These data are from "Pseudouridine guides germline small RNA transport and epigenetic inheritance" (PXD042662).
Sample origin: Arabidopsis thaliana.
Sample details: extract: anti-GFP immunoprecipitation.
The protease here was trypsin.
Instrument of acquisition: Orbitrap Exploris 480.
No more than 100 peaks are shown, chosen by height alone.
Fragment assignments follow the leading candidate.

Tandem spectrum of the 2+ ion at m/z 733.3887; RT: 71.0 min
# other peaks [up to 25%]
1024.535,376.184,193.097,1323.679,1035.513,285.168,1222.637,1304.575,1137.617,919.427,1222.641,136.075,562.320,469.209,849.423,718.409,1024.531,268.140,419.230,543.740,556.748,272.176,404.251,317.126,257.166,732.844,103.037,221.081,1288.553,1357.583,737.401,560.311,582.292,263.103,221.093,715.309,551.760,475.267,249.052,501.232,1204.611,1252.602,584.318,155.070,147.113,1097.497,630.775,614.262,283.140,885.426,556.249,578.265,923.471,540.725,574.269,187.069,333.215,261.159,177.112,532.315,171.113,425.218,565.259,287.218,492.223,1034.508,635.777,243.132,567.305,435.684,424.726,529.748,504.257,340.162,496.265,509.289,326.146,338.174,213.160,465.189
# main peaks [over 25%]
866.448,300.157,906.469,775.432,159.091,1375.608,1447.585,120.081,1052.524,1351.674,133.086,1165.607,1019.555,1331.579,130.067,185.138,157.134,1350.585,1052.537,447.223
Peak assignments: 120.081 [immonium F], 147.113 [y1], 157.134 [a2], 300.157 [b3], 333.215 [y3], 404.251 [y4], 419.230 [a4], 447.223 [b4], 532.315 [a5], 560.311 [b5], 562.320 [y6], 718.409 [y8], 775.432 [y9], 906.469 [y10], 1019.555 [y11]
Rank 1: ALDFLMGGVSAAVSK - confident, 99%
Monoisotopic mass: 1464.7647 Da | Matched intensity: 25% | Bond coverage: 9 of 14 | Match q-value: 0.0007 | Order not shown by the fragments: A1-D3, G8-V9, S10-A11, V13-S14